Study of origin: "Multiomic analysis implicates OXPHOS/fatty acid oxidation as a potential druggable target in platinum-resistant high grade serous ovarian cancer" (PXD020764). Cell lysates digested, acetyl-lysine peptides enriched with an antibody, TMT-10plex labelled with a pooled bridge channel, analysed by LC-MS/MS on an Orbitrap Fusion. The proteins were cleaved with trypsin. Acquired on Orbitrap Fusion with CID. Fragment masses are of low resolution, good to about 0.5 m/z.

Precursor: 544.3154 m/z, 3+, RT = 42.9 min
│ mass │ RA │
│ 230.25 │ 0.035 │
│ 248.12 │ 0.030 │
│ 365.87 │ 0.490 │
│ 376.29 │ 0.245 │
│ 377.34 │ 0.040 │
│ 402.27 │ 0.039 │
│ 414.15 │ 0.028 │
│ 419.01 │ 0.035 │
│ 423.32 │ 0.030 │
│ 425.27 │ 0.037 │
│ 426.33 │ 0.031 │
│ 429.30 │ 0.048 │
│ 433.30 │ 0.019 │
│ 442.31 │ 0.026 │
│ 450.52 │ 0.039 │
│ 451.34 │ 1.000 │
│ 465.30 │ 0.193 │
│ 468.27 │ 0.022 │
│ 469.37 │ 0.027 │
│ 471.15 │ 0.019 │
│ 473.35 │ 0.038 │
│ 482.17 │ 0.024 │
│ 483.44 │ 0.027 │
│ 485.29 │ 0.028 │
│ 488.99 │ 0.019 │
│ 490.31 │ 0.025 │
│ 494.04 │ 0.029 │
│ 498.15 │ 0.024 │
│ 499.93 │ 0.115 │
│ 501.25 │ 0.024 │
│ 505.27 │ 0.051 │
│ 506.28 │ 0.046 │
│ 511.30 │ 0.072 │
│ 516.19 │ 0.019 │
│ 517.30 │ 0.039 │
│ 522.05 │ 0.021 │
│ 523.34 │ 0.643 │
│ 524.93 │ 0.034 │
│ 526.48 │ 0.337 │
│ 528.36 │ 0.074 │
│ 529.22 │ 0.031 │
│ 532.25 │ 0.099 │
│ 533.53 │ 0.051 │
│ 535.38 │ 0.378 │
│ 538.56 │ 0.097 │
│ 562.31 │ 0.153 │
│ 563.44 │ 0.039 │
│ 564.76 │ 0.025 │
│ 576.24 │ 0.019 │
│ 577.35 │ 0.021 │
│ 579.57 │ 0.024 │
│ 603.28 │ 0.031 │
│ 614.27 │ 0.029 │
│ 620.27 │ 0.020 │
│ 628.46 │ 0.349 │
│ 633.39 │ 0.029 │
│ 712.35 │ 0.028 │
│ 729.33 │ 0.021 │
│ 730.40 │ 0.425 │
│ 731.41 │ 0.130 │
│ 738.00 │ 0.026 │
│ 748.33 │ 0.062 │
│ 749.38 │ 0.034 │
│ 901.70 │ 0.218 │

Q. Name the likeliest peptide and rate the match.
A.
#1 [TMT6plex]-QASSQK[Acetyl]PAWK[TMT6plex] 99%

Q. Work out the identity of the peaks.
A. y1 +K[TMT6plex] (376.29) | y2 +W (562.31) | y3 +A (633.39) | y4 +P (730.40) | b2 +[TMT6plex]-QA (429.30) | b4 +SS (603.28) | b6 +QK[Acetyl] (901.70) | b7++ +P (499.93) | b8++ +A (535.38) | b9++ +W (628.46) | b8-H2O++ (526.48) | y4++ or b5++ (365.87) | parent-H2O+++ (538.56) | y1 iso1 (377.34) | y2 iso1 (563.44)

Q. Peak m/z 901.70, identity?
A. m/z 901.70 is assigned as b6, that is, the first 6 residues (QASSQK), charge 1+.